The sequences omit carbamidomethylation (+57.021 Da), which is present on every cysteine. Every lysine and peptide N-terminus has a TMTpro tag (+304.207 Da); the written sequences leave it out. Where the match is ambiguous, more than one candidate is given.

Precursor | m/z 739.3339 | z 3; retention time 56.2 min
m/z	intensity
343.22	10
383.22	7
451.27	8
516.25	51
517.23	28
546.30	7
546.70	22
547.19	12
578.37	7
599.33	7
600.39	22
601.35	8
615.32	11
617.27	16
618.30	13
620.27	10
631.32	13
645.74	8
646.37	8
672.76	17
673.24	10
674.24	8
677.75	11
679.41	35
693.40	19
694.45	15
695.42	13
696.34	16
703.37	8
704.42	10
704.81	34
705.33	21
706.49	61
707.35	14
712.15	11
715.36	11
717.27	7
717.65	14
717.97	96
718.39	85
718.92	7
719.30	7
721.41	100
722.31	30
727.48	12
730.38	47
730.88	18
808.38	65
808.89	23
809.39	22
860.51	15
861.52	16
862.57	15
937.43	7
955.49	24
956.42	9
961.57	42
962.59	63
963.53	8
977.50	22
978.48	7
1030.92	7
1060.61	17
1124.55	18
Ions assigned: 343.22 y(3) +APR | 600.39 y(6) +SAV | 715.36 y(7) +D | 977.50 y(9) +DF | 1124.55 y(10) +M(ox) | 631.32 y(11)²⁺ +H | 704.81 y(12)²⁺ +F | 578.37 b(3) +GES | 693.40 b(4) +D | 808.38 b(5) +D | 955.49 b(6) +F | 620.27 b(8)²⁺ +HM(ox) | 677.75 b(9)²⁺ +D | 808.89 b(11)²⁺ +FD | 547.19 y(14)³⁺ or b(7)²⁺ | 601.35 y(6) M+1 | 956.42 b(6) M+1 | 978.48 y(9) M+1
Proposed sequence: GESDDFHM(ox)DFDSAVAPR [very high, 99%]
Modified residues: oxidation on M8
Formula: C88[13C]7H139N23[15N]2O34S
Share of listed intensity explained: 23%
Bond coverage: 10 of 16
Protein: DNA topoisomerase 2-alpha (TOP2A, P11388)
Organism: Homo sapiens

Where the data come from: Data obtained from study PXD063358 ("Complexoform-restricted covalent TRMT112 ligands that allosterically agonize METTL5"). The sample is from Homo sapiens. Sample conditions: strain: Ramos; material: cells; extract: streptavidin enrichment of probe-labelled proteins (protein-directed ABPP); method: TMT multiplex, MS3, Orbitrap; multiplexed conditions: DMSO or competitors FWG-1A, FWG-1B, FWG-2A, FWG-2B (50 µM, 3 h) followed by alkyne probes FWG-3A, FWG-3B, FWG-4A, FWG-4B (10 µM, 1 h); fraction: 03. Digested with trypsin. Ion dissociation was performed by CID. Fragments were measured at unit resolution, so match them within 0.5 m/z.